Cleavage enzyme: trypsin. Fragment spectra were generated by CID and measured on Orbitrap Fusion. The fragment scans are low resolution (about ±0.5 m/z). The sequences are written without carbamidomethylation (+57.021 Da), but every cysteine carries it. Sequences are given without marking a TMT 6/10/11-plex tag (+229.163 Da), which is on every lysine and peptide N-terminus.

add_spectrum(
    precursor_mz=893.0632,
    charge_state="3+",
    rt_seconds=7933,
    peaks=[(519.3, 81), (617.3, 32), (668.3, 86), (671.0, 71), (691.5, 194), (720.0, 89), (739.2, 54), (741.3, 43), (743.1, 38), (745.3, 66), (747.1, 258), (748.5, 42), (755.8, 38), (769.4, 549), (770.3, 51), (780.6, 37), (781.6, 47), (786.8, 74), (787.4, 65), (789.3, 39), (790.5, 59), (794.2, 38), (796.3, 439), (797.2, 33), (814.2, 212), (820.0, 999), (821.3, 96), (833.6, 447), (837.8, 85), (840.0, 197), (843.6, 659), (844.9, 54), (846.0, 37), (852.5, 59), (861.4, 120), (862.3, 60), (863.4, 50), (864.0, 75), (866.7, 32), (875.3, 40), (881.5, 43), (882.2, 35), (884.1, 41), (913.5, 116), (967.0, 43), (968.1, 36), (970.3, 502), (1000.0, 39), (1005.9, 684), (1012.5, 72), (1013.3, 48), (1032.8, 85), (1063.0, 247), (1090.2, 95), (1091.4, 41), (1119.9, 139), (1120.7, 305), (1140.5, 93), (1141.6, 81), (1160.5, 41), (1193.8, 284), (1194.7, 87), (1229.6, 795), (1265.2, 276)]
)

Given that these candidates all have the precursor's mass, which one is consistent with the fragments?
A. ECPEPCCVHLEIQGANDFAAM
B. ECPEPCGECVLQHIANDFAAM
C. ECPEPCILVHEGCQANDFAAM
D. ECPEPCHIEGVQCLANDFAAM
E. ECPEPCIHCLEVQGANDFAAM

D, that is, ECPEPCHIEGVQCLANDFAAM.

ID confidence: 99%
Fragment annotation:
519.3	b2
668.3	y6
691.5	b9(2+)
720.0	b10(2+)
739.2	y7
745.3	b4
769.4	b11(2+)
833.6	b12(2+)
852.5	y8
913.5	b13(2+)
967.0	y17(2+)
970.3	b14(2+)
1005.9	b15(2+)
1012.5	y9
1013.3	y9 M+1
1063.0	b16(2+)
1119.9	b17(2+)
1140.5	y10
1141.6	y10 M+1
1193.8	b18(2+)